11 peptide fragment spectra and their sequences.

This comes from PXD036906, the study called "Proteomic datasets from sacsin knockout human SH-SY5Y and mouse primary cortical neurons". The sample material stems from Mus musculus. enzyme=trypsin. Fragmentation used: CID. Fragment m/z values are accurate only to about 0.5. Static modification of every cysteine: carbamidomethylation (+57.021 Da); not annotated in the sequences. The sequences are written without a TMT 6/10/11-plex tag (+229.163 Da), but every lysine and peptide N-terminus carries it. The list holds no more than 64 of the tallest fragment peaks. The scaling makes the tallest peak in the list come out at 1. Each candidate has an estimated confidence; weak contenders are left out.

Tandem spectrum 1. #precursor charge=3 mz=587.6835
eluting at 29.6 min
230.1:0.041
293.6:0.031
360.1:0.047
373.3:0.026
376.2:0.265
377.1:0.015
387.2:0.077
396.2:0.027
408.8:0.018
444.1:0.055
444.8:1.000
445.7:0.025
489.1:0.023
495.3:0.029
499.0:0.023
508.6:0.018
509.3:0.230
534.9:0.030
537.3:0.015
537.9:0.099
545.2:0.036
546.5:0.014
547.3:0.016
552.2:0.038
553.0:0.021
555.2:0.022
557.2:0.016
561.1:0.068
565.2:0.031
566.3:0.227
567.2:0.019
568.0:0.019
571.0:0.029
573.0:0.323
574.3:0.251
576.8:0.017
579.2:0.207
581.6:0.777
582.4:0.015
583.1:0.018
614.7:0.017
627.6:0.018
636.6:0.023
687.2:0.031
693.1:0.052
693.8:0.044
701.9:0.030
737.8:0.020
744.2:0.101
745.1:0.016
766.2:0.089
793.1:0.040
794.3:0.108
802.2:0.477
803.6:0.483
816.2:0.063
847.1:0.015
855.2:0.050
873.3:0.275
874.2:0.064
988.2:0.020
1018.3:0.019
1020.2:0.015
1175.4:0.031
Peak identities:
* 293.6 = y(3) 2+
* 376.2 = y(1)
* 377.1 = y(1) 13C
* 387.2 = b(3) 2+
* 444.8 = b(4) 2+
* 489.1 = y(2)
* 509.3 = b(5) 2+
* 537.9 = b(6) 2+
* 579.2 = b(7)-H2O 2+
* 581.6 = p-H2O 3+
* 636.6 = b(8) 2+
* 687.2 = y(4)
* 693.1 = b(9) 2+
* 737.8 = y(9) 2+
* 744.2 = y(5)
* 745.1 = y(5) 13C
* 873.3 = y(6)
* 874.2 = y(6) 13C
* 1175.4 = b(7)
Leading candidate: GKEDEGTPIK, 99%

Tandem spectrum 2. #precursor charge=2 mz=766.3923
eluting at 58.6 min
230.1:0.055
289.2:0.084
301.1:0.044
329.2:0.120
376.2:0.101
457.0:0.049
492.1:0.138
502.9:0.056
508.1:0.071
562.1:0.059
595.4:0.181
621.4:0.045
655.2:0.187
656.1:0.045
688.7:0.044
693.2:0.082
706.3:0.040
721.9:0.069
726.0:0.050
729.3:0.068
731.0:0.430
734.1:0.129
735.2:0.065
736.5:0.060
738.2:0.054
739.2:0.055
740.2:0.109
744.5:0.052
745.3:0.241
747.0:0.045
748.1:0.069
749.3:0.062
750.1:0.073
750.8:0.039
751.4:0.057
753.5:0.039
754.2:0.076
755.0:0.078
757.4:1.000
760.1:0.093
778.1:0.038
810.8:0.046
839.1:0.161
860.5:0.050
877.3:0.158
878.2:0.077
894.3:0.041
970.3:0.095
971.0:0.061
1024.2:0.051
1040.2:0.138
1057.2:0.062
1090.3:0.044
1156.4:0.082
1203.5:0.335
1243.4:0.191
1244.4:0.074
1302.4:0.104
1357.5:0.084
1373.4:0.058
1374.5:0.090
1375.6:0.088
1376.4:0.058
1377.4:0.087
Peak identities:
* 289.2 = y(2)
* 301.1 = a(1)
* 329.2 = b(1)
* 457.0 = y(4)-H2O
* 492.1 = b(2)
* 562.1 = y(5)
* 655.2 = b(3)
* 656.1 = b(3) 13C
* 693.2 = y(6)
* 740.2 = a(4)
* 757.4 = p-H2O 2+
* 839.1 = b(5)
* 877.3 = y(8)
* 878.2 = y(8) 13C
* 970.3 = b(6)
* 1040.2 = y(9)
* 1057.2 = b(7)
* 1203.5 = y(10)
* 1243.4 = b(9)
* 1244.4 = b(9) 13C
* 1357.5 = b(10)
Leading candidate: VYYLAMSGENR, 99%

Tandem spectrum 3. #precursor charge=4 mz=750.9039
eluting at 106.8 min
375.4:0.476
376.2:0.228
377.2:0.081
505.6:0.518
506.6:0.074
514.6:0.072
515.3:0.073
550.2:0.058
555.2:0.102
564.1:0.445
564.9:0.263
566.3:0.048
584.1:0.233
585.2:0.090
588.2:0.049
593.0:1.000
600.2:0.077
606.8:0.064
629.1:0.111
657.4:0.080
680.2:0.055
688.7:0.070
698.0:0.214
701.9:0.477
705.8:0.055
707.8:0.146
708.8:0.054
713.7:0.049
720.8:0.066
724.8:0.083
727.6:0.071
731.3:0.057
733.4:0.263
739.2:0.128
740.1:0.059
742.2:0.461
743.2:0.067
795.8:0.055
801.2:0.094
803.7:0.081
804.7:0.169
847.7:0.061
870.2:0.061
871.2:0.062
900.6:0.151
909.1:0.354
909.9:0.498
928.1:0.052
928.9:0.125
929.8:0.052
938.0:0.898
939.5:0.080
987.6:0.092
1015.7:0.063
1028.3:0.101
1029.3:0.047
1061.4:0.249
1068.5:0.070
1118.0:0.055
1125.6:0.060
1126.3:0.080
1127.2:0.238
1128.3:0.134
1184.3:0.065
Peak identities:
* 375.4 = y(4) 2+
* 593.0 = b(9) 2+
* 698.0 = b(11) 2+
* 705.8 = y(10) 2+
* 742.2 = b(4)
* 743.2 = b(4) 13C
* 803.7 = y(12) 2+
* 909.1 = y(14) 2+
* 938.0 = y(15) 2+
* 1015.7 = y(17) 2+
* 1028.3 = b(7)
* 1029.3 = b(7) 13C
* 1061.4 = b(18) 2+
Leading candidate: GYYEQTGVGPLPVVLFNGMPFEK, 99%

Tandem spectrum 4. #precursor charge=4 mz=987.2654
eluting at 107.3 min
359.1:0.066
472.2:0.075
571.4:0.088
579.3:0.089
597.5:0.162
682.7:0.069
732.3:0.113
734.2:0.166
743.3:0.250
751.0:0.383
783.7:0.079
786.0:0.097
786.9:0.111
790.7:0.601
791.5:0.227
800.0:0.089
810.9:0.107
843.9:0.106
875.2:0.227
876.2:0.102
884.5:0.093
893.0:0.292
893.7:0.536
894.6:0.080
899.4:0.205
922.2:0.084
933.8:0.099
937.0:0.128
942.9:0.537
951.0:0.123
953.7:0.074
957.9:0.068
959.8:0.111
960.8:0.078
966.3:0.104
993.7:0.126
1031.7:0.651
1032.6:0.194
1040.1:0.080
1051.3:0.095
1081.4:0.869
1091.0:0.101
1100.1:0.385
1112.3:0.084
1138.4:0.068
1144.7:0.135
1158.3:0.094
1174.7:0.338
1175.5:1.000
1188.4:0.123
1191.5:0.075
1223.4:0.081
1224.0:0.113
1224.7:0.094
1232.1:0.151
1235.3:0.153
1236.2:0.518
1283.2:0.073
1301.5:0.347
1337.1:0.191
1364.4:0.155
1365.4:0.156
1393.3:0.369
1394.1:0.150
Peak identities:
* 359.1 = y(1)-NH3
* 682.7 = y(9) 2+
* 751.0 = b(12) 2+
* 875.2 = b(6)
* 876.2 = b(6) 13C
* 884.5 = b(15)-H2O 2+
* 893.7 = b(15) 2+
* 942.9 = b(16) 2+
* 993.7 = b(17) 2+
* 1031.7 = y(15) 2+
* 1081.4 = y(16) 2+
* 1188.4 = y(18) 2+
* 1191.5 = b(20) 2+
* 1224.0 = y(19) 2+
Leading candidate: QEGDSEPSVTQIADVVTPLWTVPYTEQLEQK, 90%

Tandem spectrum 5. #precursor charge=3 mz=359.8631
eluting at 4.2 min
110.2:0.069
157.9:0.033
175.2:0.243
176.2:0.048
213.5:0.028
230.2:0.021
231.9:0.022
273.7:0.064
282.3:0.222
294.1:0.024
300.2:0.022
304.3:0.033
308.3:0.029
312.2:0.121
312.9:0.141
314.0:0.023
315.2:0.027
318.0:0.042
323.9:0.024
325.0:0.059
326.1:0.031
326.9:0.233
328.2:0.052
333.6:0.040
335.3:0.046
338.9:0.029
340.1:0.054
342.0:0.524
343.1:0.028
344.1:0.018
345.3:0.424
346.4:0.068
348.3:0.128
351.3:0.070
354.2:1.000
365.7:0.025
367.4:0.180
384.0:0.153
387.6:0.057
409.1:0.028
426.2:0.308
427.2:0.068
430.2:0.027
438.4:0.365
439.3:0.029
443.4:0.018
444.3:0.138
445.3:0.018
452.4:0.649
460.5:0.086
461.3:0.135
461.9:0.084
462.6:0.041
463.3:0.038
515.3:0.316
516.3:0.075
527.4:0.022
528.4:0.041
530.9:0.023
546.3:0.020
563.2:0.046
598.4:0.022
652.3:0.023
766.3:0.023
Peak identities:
* 110.2 = imm(H)
* 175.2 = y(1)
* 282.3 = y(4) 2+
* 312.2 = y(2)
* 326.9 = b(4) 2+
* 345.3 = b(1)
* 354.2 = p-H2O 3+
* 367.4 = y(6) 2+
* 384.0 = b(5) 2+
* 426.2 = y(3)
* 427.2 = y(3) 13C
* 444.3 = b(2)
* 445.3 = b(2) 13C
* 452.4 = b(6) 2+
* 515.3 = b(3)
* 516.3 = b(3) 13C
* 563.2 = y(4)
Leading candidate: DVAHNHR, 99%

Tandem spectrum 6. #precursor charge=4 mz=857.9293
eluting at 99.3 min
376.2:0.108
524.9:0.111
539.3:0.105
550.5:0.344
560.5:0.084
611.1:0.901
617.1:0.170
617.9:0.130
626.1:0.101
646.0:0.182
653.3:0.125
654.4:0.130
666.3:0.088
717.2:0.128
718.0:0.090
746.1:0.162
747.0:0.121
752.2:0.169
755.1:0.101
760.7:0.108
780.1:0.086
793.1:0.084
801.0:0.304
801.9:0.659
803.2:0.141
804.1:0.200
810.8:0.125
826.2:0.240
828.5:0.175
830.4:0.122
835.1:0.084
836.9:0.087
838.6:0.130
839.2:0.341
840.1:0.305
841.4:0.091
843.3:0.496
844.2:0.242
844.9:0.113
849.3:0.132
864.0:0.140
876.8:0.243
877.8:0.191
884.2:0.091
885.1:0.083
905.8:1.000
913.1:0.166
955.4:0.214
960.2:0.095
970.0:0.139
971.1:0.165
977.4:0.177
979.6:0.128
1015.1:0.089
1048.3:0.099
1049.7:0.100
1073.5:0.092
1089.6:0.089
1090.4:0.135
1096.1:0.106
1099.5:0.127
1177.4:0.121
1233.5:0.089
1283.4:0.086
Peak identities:
* 611.1 = y(11) 2+
* 654.4 = y(12) 2+
* 666.3 = y(6)
* 839.2 = b(15) 2+
* 876.8 = y(16) 2+
* 905.8 = y(17) 2+
* 955.4 = y(18) 2+
* 1233.5 = b(10)
Leading candidate: GGTSPYNTLIAESVGFNPSSPPVFNSPGSYR, 90%

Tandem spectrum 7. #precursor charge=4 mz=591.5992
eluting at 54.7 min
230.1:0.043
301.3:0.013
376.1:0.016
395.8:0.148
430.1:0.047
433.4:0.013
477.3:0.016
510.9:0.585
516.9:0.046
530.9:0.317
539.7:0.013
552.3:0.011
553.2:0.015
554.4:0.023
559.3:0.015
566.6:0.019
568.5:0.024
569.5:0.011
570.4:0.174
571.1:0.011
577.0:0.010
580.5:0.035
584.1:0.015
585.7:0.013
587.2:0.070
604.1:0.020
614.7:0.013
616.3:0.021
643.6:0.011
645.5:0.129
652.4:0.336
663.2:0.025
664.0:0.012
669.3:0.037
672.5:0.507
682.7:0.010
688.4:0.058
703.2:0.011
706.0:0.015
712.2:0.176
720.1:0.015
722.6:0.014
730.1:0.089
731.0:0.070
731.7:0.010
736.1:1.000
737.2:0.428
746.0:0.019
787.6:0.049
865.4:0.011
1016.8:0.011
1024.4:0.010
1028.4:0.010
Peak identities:
* 395.8 = y(3) 2+
* 430.1 = b(2)
* 510.9 = y(5) 2+
* 530.9 = b(5) 2+
* 554.4 = y(9) 3+
* 568.5 = y(6) 2+
* 570.4 = b(6)-H2O 2+
* 587.2 = p-H2O 4+
* 604.1 = y(7) 2+
* 645.5 = y(11) 3+
* 652.4 = y(8) 2+
* 672.5 = b(8) 2+
* 688.4 = y(12) 3+
* 787.6 = b(10) 2+
Leading candidate: AESWKPADTEGKK, 99%

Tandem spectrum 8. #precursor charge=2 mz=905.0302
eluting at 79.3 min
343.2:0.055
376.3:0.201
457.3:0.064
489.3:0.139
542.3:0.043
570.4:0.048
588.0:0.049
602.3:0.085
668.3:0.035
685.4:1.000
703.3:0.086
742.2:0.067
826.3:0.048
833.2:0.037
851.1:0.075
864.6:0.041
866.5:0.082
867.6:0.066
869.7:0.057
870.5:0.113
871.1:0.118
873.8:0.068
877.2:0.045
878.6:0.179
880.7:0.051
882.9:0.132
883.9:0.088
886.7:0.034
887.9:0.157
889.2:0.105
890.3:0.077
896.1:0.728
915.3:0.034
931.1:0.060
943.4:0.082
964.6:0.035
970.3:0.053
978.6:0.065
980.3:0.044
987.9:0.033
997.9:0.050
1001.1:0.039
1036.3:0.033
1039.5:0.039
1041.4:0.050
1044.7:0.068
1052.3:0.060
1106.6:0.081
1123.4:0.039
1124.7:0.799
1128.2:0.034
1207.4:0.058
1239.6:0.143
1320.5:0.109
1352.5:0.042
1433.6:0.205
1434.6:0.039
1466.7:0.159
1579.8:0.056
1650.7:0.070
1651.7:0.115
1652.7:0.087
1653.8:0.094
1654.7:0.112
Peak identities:
* 343.2 = b(1)
* 376.3 = y(1)
* 457.3 = b(2)
* 489.3 = y(2)
* 542.3 = a(3)
* 570.4 = b(3)
* 602.3 = y(3)
* 668.3 = b(4)-NH3
* 685.4 = b(4)
* 703.3 = y(4)
* 742.2 = b(5)
* 866.5 = y(5)
* 896.1 = p-H2O 2+
* 915.3 = a(7)
* 943.4 = b(7)
* 1106.6 = b(8) or y(8)-H2O
* 1124.7 = y(8)
* 1207.4 = b(9)
* 1239.6 = y(9)
* 1320.5 = b(10)
* 1352.5 = y(10)
* 1433.6 = b(11)
* 1434.6 = b(11) 13C
* 1466.7 = y(11)
Leading candidate: LNLDGSNYTLLK, 99%

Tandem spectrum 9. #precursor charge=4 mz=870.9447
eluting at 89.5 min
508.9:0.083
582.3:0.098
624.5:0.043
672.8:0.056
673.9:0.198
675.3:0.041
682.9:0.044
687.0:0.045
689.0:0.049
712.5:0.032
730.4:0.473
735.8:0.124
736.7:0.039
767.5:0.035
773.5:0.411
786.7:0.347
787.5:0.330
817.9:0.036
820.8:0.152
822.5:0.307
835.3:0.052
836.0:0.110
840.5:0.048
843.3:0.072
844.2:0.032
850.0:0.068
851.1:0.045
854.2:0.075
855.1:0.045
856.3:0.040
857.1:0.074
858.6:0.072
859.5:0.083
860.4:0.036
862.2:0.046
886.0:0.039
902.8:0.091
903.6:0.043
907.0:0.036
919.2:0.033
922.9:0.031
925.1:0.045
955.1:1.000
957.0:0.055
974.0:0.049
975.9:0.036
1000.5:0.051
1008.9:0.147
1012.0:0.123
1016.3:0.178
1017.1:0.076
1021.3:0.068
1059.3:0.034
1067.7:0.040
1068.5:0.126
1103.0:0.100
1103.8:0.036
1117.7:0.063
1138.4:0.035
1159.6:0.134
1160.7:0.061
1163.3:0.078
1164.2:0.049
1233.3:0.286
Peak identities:
* 508.9 = y(10) 2+
* 582.3 = y(11) 2+
* 730.4 = b(9) 2+
* 955.1 = y(17) 2+
* 974.0 = b(13) 2+
* 1008.9 = y(25) 3+
* 1012.0 = y(18) 2+
* 1016.3 = y(10)
* 1017.1 = y(10) 13C
* 1103.0 = b(15) 2+
* 1159.6 = b(16) 2+
* 1233.3 = b(17) 2+
Leading candidate: DLLNKVDSDNLCTEEIFPTEGAGTDLR, 90%

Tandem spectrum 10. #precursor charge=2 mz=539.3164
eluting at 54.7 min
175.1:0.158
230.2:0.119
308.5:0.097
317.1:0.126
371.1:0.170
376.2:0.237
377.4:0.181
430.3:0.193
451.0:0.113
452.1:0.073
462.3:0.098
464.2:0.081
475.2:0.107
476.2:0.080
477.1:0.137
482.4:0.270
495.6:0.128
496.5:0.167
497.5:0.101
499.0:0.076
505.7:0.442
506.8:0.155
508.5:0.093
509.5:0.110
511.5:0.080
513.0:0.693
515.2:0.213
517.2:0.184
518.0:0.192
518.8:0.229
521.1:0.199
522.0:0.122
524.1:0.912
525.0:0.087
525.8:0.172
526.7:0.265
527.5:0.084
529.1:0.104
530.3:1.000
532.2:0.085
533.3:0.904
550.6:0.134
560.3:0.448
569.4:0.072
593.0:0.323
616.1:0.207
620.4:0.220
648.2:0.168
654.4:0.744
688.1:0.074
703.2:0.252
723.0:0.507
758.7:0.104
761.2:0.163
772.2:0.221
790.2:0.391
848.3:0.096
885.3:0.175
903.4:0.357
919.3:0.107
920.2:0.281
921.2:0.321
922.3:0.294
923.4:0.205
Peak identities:
* 175.1 = y(1)
* 317.1 = b(1)
* 430.3 = b(2)
* 462.3 = y(4)
* 530.3 = p-H2O 2+
* 616.1 = b(3)
* 648.2 = y(5)
* 703.2 = b(4)
* 761.2 = y(6)
* 772.2 = b(5)-H2O
* 790.2 = b(5)
* 885.3 = b(6)-H2O
* 903.4 = b(6)
Leading candidate: SLWSSLR, 99%

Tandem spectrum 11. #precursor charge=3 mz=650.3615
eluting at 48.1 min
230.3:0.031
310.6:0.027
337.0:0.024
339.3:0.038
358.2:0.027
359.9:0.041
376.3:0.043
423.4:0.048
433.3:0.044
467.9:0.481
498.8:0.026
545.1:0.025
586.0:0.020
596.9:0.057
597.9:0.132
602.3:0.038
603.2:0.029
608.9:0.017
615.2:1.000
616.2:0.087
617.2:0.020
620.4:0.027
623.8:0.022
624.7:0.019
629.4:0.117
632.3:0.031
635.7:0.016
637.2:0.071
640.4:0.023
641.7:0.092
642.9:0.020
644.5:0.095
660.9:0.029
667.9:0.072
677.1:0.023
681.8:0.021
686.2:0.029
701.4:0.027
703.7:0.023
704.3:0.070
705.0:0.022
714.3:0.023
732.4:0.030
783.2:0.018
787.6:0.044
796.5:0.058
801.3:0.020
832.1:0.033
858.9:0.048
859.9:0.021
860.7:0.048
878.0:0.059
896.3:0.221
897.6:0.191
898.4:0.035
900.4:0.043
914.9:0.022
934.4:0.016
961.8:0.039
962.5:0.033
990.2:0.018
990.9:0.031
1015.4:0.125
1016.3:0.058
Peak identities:
* 376.3 = y(1)
* 467.9 = y(6) 2+
* 602.3 = y(3)-NH3
* 615.2 = b(4)
* 644.5 = p-H2O 3+
* 667.9 = y(10) 2+
* 714.3 = b(5)
* 732.4 = y(11) 2+
* 796.5 = y(12) 2+
* 801.3 = b(6)
* 832.1 = y(13) 2+
* 900.4 = b(7)
* 934.4 = y(6)
* 1015.4 = b(8)
* 1016.3 = b(8) 13C
Leading candidate: GAQEVSVDSEVSRK, 99%